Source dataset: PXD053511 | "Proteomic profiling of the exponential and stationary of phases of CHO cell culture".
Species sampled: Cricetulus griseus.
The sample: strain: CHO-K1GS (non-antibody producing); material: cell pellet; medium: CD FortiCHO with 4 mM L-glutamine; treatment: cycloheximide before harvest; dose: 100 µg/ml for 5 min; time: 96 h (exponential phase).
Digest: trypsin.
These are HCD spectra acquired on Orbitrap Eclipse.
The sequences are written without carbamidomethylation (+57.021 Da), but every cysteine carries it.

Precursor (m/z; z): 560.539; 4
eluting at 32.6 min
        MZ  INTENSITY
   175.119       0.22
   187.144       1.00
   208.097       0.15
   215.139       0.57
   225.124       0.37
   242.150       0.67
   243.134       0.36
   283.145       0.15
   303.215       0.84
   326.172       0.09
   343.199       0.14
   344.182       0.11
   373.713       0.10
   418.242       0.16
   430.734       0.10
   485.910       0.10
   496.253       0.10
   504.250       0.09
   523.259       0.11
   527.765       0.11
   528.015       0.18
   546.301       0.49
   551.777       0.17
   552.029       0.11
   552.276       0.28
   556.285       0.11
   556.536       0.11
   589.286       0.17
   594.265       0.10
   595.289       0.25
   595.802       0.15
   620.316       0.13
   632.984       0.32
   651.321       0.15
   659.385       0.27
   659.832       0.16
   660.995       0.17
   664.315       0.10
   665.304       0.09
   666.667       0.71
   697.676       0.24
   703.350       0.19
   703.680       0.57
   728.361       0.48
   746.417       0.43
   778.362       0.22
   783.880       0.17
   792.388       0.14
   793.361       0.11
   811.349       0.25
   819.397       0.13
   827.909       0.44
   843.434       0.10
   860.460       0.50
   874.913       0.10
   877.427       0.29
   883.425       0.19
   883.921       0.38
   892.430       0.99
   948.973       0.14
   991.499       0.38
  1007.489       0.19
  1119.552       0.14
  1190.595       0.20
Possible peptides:
* LQTLEAQHQAQMNSLQDKR (0.99)
Modifications: none | Monoisotopic mass: 2238.1175 Da | Share of listed intensity explained: 76% | Cleavages seen: 17 of 18 | Measured neutral mass: 2238.127 Da | Stretches of unproven order: L1-Q2
Ion assignments: y(1) 175.119, int. TL-28 187.144, int. TL 215.139, b(2)-17 225.124, b(2) 242.150, int. LE 243.134, y(2) 303.215, b(3)-17 326.172, b(3) 343.199, int. TLE 344.182, y(6)(2+) 373.713, y(3) 418.242, y(7)(2+) 430.734, y(12)(3+) 485.910, y(8)(2+) 496.253, y(4) 546.301, y(14)(3+) 552.276, parent-17(4+) 556.285, parent-17(4+) M+1 556.536, y(15)(3+) 595.289, y(10)(2+) 595.802, y(16)(3+) 632.984, y(11)-17(2+) 651.321, y(5) 659.385, y(11)(2+) 659.832, y(17)(3+) 666.667, y(12)(2+) 728.361, y(6) 746.417, y(13)-17(2+) 783.880, y(13)(2+) 792.388, y(14)-17(2+) 819.397, y(14)(2+) 827.909, y(7)-17 843.434, y(7) 860.460, y(15)-18(2+) 883.425, y(15)-17(2+) 883.921, y(15)(2+) 892.430, y(16)(2+) 948.973, y(8) 991.499, y(9) 1119.552, y(10) 1190.595